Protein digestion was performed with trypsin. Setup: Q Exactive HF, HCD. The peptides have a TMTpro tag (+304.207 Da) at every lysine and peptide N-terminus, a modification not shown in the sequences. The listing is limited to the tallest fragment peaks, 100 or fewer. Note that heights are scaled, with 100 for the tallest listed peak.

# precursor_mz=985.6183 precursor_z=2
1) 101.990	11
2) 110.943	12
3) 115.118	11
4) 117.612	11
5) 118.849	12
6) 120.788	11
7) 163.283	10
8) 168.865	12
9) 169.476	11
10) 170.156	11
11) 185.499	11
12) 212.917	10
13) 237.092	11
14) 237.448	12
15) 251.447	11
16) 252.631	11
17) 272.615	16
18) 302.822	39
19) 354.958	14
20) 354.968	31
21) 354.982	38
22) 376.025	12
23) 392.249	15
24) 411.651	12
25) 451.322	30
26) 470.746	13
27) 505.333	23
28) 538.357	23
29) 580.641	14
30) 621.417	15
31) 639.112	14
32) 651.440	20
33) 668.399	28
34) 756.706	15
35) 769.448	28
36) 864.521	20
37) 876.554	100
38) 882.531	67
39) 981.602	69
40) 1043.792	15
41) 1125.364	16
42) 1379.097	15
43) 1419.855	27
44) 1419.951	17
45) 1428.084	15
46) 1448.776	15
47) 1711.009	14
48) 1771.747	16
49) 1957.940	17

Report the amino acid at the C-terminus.
Lysine (K)

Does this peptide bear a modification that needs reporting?
No.

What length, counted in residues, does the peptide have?
Peptide length = 12 residues.

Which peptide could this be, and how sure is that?
SLYTLVLPQISK
Probability: 99%

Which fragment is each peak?
876.554: y5, 981.602: b6, 882.531: b5, 451.322: y1, 668.399: b3, 769.448: b4, 538.357: y2, 505.333: b2, 651.440: y3, 864.521: b5-H2O, 392.249: b1

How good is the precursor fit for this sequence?
Referenced to the computed m/z of 985.6127, the error is +5.7 ppm.

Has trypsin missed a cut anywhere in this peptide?
Missed sites: 0.

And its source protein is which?
FAST kinase domain-containing protein 4 (Tbrg4, Q91YM4), residues 150 to 161.

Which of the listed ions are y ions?
y1, y2, y3 and y5.